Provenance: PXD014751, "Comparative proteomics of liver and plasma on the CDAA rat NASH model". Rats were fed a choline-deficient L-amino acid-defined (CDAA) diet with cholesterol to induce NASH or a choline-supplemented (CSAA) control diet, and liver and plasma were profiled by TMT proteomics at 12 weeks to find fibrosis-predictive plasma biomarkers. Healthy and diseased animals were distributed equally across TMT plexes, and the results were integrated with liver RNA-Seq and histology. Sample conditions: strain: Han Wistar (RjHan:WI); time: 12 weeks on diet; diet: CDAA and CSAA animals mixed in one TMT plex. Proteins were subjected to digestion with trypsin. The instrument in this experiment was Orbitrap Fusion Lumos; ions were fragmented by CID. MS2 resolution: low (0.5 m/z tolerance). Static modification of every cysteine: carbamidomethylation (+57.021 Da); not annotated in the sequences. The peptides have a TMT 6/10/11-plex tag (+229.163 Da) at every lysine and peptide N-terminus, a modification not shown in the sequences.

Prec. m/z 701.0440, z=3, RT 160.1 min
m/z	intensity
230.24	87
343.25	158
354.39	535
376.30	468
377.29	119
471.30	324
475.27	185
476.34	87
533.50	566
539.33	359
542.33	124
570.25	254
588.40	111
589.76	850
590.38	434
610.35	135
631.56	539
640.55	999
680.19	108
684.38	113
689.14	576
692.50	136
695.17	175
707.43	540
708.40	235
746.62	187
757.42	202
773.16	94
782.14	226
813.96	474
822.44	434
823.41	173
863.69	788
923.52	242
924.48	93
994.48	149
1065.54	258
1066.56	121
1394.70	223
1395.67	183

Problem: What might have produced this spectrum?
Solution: TGLGGYSEALTDPAYK (99%)

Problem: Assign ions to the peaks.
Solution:
| m/z | ion |
|---|---|
| 354.39 | y4²⁺ |
| 376.30 | y1 |
| 377.29 | y1 isotope |
| 533.50 | b9²⁺ |
| 539.33 | y2 |
| 589.76 | b10²⁺ |
| 610.35 | y3 |
| 631.56 | b11-H2O²⁺ |
| 640.55 | b11²⁺ |
| 689.14 | b12-H2O²⁺ |
| 695.17 | precursor-H2O³⁺ |
| 707.43 | y4 |
| 708.40 | y4 isotope |
| 746.62 | b13²⁺ |
| 782.14 | b14²⁺ |
| 822.44 | y5 |
| 823.41 | y5 isotope |
| 863.69 | b15²⁺ |
| 923.52 | y6 |
| 924.48 | y6 isotope |
| 994.48 | b8 |
| 1065.54 | b9 |
| 1066.56 | b9 isotope |
| 1394.70 | b12 |
| 1395.67 | b12 isotope |

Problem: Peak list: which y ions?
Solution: y1, y2, y3, y4, y5 and y6.

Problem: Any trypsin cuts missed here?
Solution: There are none.